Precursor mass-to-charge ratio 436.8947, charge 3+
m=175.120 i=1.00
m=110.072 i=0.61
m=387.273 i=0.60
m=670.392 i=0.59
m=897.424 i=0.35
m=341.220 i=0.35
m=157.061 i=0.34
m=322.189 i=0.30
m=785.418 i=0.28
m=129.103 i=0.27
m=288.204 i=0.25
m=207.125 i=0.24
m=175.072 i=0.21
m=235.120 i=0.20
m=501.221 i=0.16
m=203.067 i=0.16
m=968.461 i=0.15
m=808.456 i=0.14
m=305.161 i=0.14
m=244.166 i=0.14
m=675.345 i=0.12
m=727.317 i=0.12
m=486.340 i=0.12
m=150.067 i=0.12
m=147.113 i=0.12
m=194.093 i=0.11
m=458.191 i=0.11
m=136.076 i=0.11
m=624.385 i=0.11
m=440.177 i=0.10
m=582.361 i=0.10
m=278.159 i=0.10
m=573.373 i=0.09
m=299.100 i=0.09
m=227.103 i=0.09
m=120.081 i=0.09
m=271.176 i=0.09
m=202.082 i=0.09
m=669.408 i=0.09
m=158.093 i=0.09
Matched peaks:
- 147.113: y_1+
- 244.166: y_2+
- 341.220: y_3+
- 582.361: y_6+
- 808.456: y_8+
- 501.221: b_4+
- 727.317: b_6+
- 897.424: b_8+
- 968.461: b_9+
- 129.103: y_1-H2O+
- 110.072: immonium H
Best match: [Acetyl]-SHPHPELGAPPK
Estimated confidence: 99%
Not ruled out: none
Formula: C59H89N17O17
Error: +0.0 ppm
Neutral mass: 1307.662 Da

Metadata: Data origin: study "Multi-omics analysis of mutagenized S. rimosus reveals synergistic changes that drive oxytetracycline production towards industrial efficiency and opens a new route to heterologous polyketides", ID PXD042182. Species: Streptomyces rimosus subsp. rimosus. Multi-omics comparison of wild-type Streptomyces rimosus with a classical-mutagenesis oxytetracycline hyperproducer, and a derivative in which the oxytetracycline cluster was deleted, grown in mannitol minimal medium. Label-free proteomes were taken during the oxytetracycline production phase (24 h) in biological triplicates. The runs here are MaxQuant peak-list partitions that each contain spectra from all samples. Sample details: material: cells. Protein digestion was performed with trypsin. Which instrument? Q Exactive HF. Peaks come from MaxQuant's processed lists, in which most multiply charged fragments are given as 1+.